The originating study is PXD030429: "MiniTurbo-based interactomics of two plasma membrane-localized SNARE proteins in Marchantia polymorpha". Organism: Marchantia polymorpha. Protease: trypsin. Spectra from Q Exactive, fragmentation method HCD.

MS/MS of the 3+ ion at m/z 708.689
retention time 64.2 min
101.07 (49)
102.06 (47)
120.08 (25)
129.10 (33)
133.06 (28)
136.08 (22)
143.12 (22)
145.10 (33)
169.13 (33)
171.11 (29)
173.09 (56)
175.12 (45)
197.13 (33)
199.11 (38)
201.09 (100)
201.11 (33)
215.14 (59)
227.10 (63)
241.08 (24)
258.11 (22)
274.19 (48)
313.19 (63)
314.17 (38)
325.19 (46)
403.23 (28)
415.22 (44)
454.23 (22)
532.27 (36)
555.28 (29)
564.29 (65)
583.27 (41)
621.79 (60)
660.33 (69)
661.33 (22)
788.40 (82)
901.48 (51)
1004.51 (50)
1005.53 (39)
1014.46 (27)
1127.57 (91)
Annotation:
101.07 → Imm-Q
102.06 → Imm-E
169.13 → int. PV-CO
171.11 → int. TP-CO
173.09 → a2
175.12 → y1
197.13 → int. PV
199.11 → int. TP
201.09 → b2
215.14 → int. IT
227.10 → int. EP
258.11 → int. QE
274.19 → y2
314.17 → b3
325.19 → int. PVQ
403.23 → y3
415.22 → b4
454.23 → int. PVQE
532.27 → y4
555.28 → y9-H2O++
564.29 → y9++
583.27 → int. PVQEE
660.33 → y5
788.40 → y6
901.48 → y7
1127.57 → y9
Call: AEITPVQEEPEIQQEEVR (prob. 0.99)
Formula: C90H146N24O35; Share of listed intensity explained: 73%; Stretches of unproven order: A1-E2, P5-E9, P10-E11